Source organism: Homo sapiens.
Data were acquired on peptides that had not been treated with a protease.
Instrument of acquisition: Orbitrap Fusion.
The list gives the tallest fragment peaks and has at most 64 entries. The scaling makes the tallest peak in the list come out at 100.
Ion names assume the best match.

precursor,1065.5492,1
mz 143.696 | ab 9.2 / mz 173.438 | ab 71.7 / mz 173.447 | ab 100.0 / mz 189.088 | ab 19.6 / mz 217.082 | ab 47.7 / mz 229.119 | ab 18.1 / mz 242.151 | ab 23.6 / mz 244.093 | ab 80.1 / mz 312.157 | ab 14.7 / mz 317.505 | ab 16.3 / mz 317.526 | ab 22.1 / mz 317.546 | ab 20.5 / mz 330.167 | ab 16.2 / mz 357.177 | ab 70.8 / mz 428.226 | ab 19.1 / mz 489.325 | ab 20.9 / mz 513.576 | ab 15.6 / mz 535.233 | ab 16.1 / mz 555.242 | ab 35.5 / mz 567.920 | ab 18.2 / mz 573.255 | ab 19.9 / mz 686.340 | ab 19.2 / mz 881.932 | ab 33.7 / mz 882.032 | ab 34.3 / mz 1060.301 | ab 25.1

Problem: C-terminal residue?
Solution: Leucine or isoleucine (L/I)

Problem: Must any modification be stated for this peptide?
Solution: No, nothing to report.

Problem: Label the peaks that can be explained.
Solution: 217.08 (b2+); 330.17 (b3+); 573.26 (b5+); 686.34 (b6+); 555.24 (b5-H2O+); 189.09 (a2+); 357.18 (internal IDQ)

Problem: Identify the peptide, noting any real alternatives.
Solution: SEIDQLFTI (95%)